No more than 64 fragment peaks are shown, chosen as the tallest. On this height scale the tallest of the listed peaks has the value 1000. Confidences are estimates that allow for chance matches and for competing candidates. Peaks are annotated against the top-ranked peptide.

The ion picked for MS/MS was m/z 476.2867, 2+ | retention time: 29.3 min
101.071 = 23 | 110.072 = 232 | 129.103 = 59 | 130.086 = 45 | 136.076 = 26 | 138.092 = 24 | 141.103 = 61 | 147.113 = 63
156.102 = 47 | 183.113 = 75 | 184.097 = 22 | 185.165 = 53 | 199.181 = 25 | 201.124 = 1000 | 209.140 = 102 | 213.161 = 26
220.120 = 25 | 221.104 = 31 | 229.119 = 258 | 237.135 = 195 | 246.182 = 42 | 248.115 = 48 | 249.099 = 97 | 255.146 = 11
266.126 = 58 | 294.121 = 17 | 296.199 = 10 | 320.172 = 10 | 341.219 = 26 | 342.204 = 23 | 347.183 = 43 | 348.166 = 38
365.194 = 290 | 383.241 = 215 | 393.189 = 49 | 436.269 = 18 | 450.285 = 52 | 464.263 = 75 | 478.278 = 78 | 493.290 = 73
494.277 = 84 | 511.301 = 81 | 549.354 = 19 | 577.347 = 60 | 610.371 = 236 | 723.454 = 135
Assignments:
m/z 101.071: imm(Q)
m/z 110.072: imm(H)
m/z 129.103: y(1)-H2O
m/z 130.086: y(1)-NH3
m/z 147.113: y(1)
m/z 185.165: internal IV-CO
m/z 201.124: a(2)
m/z 209.140: internal HV-CO
m/z 213.161: internal IV
m/z 229.119: b(2)
m/z 237.135: internal HV
m/z 246.182: y(2)
m/z 266.126: internal QH
m/z 341.219: internal IVQ
m/z 342.204: b(3)
m/z 365.194: internal VQH
m/z 383.241: y(3)
m/z 464.263: internal VQHV
m/z 478.278: internal IVQH
m/z 493.290: y(4)-H2O
m/z 494.277: y(4)-NH3
m/z 511.301: y(4)
m/z 610.371: y(5)
m/z 723.454: y(6)
Putative peptide: DLIVQHVK
Confidence in the match: near certain, 99%
PTMs: none
Error: +4.1 ppm
Explained intensity: 81%
Bonds covered: 6 of 7
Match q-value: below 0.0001
Protein match: 5'-nucleotidase, C-terminal domain protein (Modular protein) (FUT82_02800, A0A0B7GW18)
Observed mass: 950.559 Da
Order not shown by the fragments: D1-L2

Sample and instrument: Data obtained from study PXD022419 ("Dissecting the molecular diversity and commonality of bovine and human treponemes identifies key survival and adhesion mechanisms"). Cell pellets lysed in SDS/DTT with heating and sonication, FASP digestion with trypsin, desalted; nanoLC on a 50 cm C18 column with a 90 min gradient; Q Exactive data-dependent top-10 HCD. Recorded for this sample: material: cell pellet. Protease used: trypsin. The instrument in this experiment was Q Exactive.